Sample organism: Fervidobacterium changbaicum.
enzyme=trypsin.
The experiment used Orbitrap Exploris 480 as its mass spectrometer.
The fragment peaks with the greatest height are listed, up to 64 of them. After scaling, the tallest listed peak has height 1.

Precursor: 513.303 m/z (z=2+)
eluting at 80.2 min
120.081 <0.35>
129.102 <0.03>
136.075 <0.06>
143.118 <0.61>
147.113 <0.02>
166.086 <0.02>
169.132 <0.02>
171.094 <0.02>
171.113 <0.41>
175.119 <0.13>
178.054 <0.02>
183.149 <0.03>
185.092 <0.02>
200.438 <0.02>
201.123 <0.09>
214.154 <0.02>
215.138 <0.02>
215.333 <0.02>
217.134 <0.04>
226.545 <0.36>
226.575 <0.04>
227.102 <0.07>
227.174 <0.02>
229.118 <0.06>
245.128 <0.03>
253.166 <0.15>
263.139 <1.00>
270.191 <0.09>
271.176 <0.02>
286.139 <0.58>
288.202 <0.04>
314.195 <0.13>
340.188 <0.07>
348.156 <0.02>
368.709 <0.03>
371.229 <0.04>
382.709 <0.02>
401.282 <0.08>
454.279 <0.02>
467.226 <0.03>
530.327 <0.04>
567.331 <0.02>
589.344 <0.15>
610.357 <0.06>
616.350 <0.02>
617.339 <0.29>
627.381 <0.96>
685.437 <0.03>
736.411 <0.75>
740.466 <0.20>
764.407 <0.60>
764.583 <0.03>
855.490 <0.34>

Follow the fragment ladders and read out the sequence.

The 2+ precursor at m/z 513.303 corresponds to a neutral mass of 1024.591 Da.

Take water plus a proton (19.018) as the start and read the y series from the C-terminus:
y1 175.119: +156.101 = R
y2 288.202: +113.083 = L/I
y3 401.282: +113.080 = L/I
y4 530.327: +129.045 = E
y5 627.381: +97.054 = P
y6 740.466: +113.085 = L/I
y7 855.490: +115.024 = D
Going from the last y ion to the whole peptide (MH+): 170.11 = a mass that would fit A + V, or G + L/I

With a proton (1.007) as the starting point, the b ladder from the N-terminus reads:
b2 171.113: +170.106 = a mass that would fit A + V, or G + L/I
b3 286.139: +115.026 = D

The steps fix [170.106]DLPELLR, where a mass stands for residues that they leave open. Each L may be isoleucine.

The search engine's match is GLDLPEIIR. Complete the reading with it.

- GL: calculated 170.106, observed 170.106
Peptide mass: 1024.592 Da (calculated).

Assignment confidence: 0.99
Interpreted peaks: 143.118 (a2), 171.113 (b2), 175.119 (y1), 201.123 (int. LD-CO), 227.102 (int. PE), 227.174 (int. II), 229.118 (int. LD), 270.191 (y2-H2O), 271.176 (y2-NH3), 286.139 (b3), 288.202 (y2), 314.195 (y5^2), 340.188 (int. LPE), 401.282 (y3), 530.327 (y4), 610.357 (y5-NH3), 627.381 (y5), 740.466 (y6), 855.490 (y7)